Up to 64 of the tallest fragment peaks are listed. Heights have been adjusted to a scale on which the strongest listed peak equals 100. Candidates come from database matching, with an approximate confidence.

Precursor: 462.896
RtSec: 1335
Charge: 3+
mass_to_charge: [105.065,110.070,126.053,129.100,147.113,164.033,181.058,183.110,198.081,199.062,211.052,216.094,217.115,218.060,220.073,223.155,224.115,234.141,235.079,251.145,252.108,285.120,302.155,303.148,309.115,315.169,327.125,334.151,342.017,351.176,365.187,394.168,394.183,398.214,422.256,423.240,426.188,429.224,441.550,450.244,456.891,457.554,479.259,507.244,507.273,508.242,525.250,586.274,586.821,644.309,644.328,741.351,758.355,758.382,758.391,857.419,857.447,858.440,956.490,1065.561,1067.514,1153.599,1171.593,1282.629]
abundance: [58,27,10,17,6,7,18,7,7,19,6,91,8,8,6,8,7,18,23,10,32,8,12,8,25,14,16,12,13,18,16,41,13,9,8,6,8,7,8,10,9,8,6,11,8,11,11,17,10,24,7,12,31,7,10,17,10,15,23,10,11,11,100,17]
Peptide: SQSQVVNHIC[Carbamidomethyl]SK
Posterior probability: 99%
Mods: carbamidomethylation on C10; Chemical formula: C56H95N19O20S; Theoretical neutral mass: 1385.6721 Da; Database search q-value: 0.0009; Species: Mus musculus; Neutral mass: 1385.666 Da; Residues whose order the peaks leave open: S1-Q2, S3-Q4, H8-I9
Fragment assignments: 110.070 is H immonium, 129.100 is y1-H2O, 147.113 is y1, 216.094 is b2, 217.115 is y2-NH3, 224.115 is internal NH-CO, 234.141 is y2, 252.108 is internal NH, 285.120 is b3-H2O, 351.176 is internal VNH, 394.168 is y3, 429.224 is y7²⁺, 450.244 is internal VVNH, 456.891 is prec-H2O³⁺, 644.328 is y5, 758.355 is y6, 857.419 is y7, 956.490 is y8, 1067.514 is y9-NH3, 1153.599 is y10-H2O, 1171.593 is y10, 1282.629 is y11-NH3

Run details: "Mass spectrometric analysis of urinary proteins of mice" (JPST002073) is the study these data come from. This sample is of Mus musculus origin. Protein digestion was performed with trypsin. Mass spectrometer used: TripleTOF 5600.